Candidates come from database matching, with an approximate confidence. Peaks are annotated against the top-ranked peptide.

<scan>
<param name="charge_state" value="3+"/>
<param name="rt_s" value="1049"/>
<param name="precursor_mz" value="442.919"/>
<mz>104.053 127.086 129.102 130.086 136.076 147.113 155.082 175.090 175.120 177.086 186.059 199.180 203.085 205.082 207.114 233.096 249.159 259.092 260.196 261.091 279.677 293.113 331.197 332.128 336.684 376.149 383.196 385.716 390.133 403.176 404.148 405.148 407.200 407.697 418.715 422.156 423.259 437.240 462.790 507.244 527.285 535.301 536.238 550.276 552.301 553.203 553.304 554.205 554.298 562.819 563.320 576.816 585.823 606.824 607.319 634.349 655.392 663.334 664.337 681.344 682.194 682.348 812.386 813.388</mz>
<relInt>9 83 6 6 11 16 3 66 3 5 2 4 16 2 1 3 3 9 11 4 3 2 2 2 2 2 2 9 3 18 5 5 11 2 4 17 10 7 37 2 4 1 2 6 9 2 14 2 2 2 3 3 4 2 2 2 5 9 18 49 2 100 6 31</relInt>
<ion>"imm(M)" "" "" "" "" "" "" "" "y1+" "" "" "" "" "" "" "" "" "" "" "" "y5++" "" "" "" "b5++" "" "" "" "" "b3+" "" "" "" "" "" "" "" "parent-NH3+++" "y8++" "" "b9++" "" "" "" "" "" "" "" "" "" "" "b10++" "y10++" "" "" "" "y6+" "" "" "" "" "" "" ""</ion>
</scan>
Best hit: RMDIRPNLGVR 90%
Modifications: none | Theoretical neutral mass: 1325.7350 Da | Share of listed intensity explained: 14% | Backbone bonds with an ion: 6 of 10 | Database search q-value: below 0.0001 | Protein match: Biosynthetic arginine decarboxylase (speA, B2UM33) | Protein positions: 200-210 | Observed mass: 1325.735 Da | Residues the ladder does not order: M2-D3, I4-R5, N7-G9
Probably co-isolated: AMEEYIK (2+, m/z 442.22): 147.113 [y1+]; 203.085 [b2+]; 260.196 [y2+]; 332.128 [b3+]; 423.259 [y3+]; 552.301 [y4+]; 681.344 [y5+]; 812.386 [y6+]

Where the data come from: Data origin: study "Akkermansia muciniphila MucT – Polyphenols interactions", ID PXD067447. Material from Akkermansia muciniphila ATCC BAA-835 was analysed. Sample details: strain: MucT (ATCC BAA-835); material: cells; medium: basal medium; treatment: vehicle control; time: 21 h. Digestion was done with trypsin. Run on Orbitrap Exploris 480, fragmented with HCD.